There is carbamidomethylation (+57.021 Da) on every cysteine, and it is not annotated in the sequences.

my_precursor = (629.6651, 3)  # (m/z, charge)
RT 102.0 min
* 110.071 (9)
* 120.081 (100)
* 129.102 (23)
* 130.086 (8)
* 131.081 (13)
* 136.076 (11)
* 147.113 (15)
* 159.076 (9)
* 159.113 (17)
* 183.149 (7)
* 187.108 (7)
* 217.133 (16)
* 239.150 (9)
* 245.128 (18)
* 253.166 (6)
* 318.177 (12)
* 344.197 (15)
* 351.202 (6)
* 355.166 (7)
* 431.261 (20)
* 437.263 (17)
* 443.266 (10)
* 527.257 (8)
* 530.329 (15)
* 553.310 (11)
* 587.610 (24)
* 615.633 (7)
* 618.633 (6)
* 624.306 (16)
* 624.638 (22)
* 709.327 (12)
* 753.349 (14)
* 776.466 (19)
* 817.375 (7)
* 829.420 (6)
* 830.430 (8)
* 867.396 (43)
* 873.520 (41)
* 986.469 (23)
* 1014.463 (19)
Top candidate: ASPRDPENFPFVVLGNK, probability 0.99
PTMs: none | Cleavages seen: 12 of 16 | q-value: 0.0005 | Protein: Ras-related protein Rab-7a (RAB7A, Q3T0F5) | Position in protein: 110-126
Explained peaks: immonium F (120.081), y1-H2O+ (129.102), y1-NH3+ (130.086), y2++ (131.081), y1+ (147.113), b2+ (159.076), int FP-CO (217.133), int FP (245.128), y3+ (318.177), int PFV (344.197), y4+ (431.261), y8++ (437.263), int PFVV (443.266), b5+ (527.257), y5+ (530.329), b6+ (624.306), int PRDPEN (709.327), b7+ (753.349), y7+ (776.466), b8+ (867.396), y8+ (873.520), a9+ (986.469), b9+ (1014.463)

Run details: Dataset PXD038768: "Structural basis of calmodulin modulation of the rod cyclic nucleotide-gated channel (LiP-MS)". The sample material stems from Bos taurus. Conditions of this sample: material: rod outer segment membranes. Cleavage enzyme: trypsin. Instrument: Orbitrap Exploris 480, HCD.